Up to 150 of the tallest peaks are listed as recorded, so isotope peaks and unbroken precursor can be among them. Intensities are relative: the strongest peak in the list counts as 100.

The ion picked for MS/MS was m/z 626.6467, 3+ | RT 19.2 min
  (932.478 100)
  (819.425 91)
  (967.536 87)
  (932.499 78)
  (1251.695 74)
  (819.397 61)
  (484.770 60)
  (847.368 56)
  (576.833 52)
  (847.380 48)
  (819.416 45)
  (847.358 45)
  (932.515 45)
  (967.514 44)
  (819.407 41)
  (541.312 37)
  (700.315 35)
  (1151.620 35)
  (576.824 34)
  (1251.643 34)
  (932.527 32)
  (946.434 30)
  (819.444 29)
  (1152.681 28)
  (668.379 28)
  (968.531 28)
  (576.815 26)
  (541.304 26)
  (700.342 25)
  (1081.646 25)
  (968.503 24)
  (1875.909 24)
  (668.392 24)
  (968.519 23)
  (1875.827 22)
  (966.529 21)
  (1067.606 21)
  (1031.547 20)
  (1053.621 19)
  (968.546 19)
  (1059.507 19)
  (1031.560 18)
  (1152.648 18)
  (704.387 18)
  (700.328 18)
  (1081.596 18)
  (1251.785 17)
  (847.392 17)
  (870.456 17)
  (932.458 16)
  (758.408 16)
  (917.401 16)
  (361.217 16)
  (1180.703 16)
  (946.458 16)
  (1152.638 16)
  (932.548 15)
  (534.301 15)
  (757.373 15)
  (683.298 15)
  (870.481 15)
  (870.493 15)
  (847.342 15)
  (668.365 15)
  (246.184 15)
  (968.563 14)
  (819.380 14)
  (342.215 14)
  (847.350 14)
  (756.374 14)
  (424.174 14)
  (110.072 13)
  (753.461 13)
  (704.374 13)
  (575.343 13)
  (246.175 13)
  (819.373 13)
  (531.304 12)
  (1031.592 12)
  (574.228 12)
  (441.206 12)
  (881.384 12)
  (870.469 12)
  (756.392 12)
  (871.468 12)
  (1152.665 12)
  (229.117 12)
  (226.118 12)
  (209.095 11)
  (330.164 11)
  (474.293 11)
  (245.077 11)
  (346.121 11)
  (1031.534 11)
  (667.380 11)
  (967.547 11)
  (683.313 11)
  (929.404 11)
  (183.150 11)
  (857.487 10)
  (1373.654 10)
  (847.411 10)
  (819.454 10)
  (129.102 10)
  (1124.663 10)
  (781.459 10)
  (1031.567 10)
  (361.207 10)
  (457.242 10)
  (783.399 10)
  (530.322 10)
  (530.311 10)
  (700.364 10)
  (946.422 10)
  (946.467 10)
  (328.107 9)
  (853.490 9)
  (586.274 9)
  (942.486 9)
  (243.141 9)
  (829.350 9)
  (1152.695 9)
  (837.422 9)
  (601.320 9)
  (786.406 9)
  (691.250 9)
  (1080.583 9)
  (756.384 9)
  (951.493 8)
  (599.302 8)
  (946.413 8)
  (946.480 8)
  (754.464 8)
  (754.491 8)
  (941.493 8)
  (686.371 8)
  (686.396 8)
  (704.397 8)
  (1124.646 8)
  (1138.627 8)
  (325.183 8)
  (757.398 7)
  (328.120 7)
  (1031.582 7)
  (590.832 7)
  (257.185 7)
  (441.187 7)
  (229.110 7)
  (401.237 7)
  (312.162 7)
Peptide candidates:
- NKVDENM[Oxidation]VIDETLDVK (0.99)
Modifications: oxidation on M7; Monoisotopic mass: 1876.9088 Da; Precursor mass error: +5.0 ppm; Matched intensity: 17%; Backbone bonds with an ion: 13 of 15; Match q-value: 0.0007; Protein match: Amyloid beta precursor like protein 2 (APLP2, Q06481); Residues: 647-662; Taxon: Homo sapiens; Neutral mass: 1876.918 Da; Order not shown by the fragments: N1-K2, V15-K16
Fragment matches: 129.10 (y1-H2O), 226.12 (b2-NH3), 229.12 (b4++), 243.14 (b2), 246.18 (y2), 325.18 (b3-NH3), 342.22 (b3), 361.22 (y3), 424.17 (b7++), 457.24 (b4), 474.29 (y4), 575.34 (y5), 586.27 (b5), 683.30 (b6-NH3), 686.37 (y6-H2O), 700.33 (b6), 704.39 (y6), 819.37 (a7), 819.41 (y7), 829.35 (b7-H2O), 847.36 (b7), 929.40 (b8-NH3), 932.50 (y8), 946.43 (b8), 1031.53 (a9), 1031.56 (y9), 1059.51 (b9)

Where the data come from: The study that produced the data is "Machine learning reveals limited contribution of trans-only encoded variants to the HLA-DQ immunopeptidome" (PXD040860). The specimen is from Homo sapiens. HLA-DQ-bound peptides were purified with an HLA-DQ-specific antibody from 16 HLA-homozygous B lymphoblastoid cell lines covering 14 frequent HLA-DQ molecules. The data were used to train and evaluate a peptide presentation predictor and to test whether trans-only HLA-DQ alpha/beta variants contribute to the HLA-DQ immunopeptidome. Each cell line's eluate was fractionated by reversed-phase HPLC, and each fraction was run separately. Sample conditions: run type: fraction series; strain: IHW09063; material: HLA-homozygous B lymphoblastoid cells; medium: RPMI with 15% fetal bovine serum and sodium pyruvate; extract: HLA-DQ-bound peptides (SPVL3 antibody affinity eluate); fraction: RP-HPLC fraction 21. No digest: the peptides were measured without adding a protease. Spectra from TripleTOF 5600.